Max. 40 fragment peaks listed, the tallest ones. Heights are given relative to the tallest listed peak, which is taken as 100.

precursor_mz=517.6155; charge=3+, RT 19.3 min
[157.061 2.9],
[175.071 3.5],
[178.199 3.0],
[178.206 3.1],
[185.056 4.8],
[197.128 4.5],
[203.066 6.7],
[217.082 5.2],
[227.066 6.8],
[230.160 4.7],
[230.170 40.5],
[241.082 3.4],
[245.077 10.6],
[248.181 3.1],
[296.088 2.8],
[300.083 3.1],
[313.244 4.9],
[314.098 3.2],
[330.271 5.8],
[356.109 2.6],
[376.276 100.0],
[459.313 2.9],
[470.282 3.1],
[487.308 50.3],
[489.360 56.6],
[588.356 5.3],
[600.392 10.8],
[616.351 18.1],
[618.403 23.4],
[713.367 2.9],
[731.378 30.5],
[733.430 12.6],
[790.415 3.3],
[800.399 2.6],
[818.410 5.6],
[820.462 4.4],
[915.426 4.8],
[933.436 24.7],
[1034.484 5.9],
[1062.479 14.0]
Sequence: K[TMT6plex]EEDSDEIK[TMT6plex] 90%; alternatively [TMT6plex]-KEEDSDEIK[TMT6plex] 10%
Mods: a TMT 6/10/11-plex tag on K1 and a TMT 6/10/11-plex tag on K9 | Chemical formula: C60[13C]8H113N13[15N]2O25 | Calculated monoisotopic mass: 1549.8241 Da | Precursor error: +0.4 ppm | Matched intensity: 92% | Bond coverage: 7 of 8 | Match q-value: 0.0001 | Protein: Cysteine and histidine-rich domain-containing protein 1 (Chordc1, Q9D1P4) | Neutral mass: 1549.825 Da | Residues the ladder does not order: K1-E2
Ion assignments, taking the likeliest candidate:
y1: 376.276
y2: 489.360
y3: 618.403
y4: 733.430
y5: 820.462
b2: 487.308
b3: 616.351
b4: 731.378
b5: 818.410
b6: 933.436
b7: 1062.479
y3-H2O: 600.392
b2-NH3: 470.282
b4-H2O: 713.367
b5-H2O: 800.399
b6-H2O: 915.426
a1: 330.271
a2: 459.313
a3: 588.356
a5: 790.415
a7: 1034.484
internal-DS-CO: 175.071
internal-DS-H2O: 185.056
internal-DS: 203.066
internal-ED-CO: 217.082
internal-ED-H2O: 227.066
internal-ED: 245.077
cleaved tag: 230.170

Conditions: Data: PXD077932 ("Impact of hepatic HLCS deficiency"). Organism: Mus musculus. Conditions of this sample: run type: fraction series; material: liver; genotype: Hlcs floxed; time: 24 h fasted; tmt mix: eGFP-injected control and iCre-injected Hlcs liver knockout; fraction: 2. Digestion enzyme: trypsin. Which instrument and fragmentation? Orbitrap Fusion Lumos and HCD.